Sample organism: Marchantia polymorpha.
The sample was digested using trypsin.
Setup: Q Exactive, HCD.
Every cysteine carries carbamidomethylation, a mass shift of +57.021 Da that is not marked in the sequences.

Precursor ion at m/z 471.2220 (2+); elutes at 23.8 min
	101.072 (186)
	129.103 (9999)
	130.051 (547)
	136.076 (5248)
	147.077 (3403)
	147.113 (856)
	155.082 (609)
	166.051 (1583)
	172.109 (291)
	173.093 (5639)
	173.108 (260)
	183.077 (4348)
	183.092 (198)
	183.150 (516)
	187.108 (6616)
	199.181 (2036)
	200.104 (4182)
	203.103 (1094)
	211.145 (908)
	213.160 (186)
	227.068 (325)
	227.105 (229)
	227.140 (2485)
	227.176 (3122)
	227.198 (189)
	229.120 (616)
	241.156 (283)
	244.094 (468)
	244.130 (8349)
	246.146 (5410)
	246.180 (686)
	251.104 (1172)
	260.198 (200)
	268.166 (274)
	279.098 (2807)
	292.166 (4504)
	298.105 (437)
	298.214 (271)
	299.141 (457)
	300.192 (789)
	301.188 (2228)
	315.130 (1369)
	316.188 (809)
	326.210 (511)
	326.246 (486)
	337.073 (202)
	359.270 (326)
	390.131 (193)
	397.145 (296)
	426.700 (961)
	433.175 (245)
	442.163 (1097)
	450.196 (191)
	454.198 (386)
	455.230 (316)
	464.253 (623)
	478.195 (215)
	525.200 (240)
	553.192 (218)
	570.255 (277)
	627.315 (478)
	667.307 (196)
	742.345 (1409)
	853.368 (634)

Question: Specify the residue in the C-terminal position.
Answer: Glycine, symbol G.

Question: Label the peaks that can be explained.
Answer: y2 = 173.093, Y immonium = 136.076, b2-NH3 = 183.077, b2 = 200.104, y3 = 301.188, y6 = 742.345, b3 = 315.130, int(DYY) = 442.163, y7-H2O²⁺ = 426.700, y7-NH3 = 853.368, y4 = 464.253, y2-H2O = 155.082, y5 = 627.315, b3-NH3 = 298.105, int(YYK) = 455.230, a2 = 172.109, int(DYYK) = 570.255, b4 = 478.195, Q immonium = 101.072

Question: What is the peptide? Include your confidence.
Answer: AQDYYKPG (0.99)

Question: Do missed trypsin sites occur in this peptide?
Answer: Missed cleavages: none.

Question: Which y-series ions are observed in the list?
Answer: y2, y3, y4, y5 and y6.